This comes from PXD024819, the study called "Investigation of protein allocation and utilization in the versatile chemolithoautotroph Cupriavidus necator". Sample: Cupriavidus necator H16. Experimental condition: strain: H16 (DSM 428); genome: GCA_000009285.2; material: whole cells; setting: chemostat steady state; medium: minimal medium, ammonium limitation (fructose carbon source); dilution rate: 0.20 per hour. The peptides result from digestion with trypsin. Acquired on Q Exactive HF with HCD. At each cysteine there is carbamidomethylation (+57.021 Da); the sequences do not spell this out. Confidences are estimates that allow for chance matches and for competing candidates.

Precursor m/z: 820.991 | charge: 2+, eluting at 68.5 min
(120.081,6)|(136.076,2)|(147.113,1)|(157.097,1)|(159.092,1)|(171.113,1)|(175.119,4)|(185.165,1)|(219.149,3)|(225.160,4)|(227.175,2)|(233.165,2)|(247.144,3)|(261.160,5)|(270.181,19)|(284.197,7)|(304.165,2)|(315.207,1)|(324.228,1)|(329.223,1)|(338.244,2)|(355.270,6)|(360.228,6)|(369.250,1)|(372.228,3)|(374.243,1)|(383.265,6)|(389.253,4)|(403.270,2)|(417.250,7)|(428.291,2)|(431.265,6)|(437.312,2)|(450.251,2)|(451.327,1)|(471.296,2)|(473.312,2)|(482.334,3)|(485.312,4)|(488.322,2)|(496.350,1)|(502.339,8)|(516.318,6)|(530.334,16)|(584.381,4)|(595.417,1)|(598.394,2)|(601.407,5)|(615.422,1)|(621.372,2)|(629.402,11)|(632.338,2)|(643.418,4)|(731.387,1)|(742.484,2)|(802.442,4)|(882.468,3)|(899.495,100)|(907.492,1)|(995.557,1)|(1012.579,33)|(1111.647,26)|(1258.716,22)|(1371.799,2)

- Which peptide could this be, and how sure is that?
  VGLLFVIPGINETIR (confidence 0.99)

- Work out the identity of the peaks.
  899.495 [y8], 1012.579 [y9], 1111.647 [y10], 1258.716 [y11], 270.181 [b3], 530.334 [b5], 629.402 [b6], 502.339 [a5], 284.197 [internal GLL], 120.081 [F immonium], 383.265 [b4], 355.270 [a4], 431.265 [internal GLLF], 360.228 [internal LFV], 601.407 [a6], 261.160 [internal LF], 802.442 [y7], 175.119 [y1], 389.253 [y3], 247.144 [internal FV], 372.228 [y3-NH3], 882.468 [y8-NH3], 219.149 [internal FV-CO], 450.251 [y8(2+)], 1371.799 [y12], 632.338 [y5], 233.165 [internal LF-CO], 473.312 [internal LLFV], 227.175 [internal LL], 742.484 [b7], 374.243 [internal LLF], 171.113 [internal GL], 157.097 [b2], 995.557 [y9-NH3]

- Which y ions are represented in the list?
  y1, y3, y5, y7, y8, y9, y10, y11 and y12.

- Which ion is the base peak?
  m/z 899.495 = y8; the last 8 residues (PGINETIR), charge 1+.

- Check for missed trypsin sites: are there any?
  No.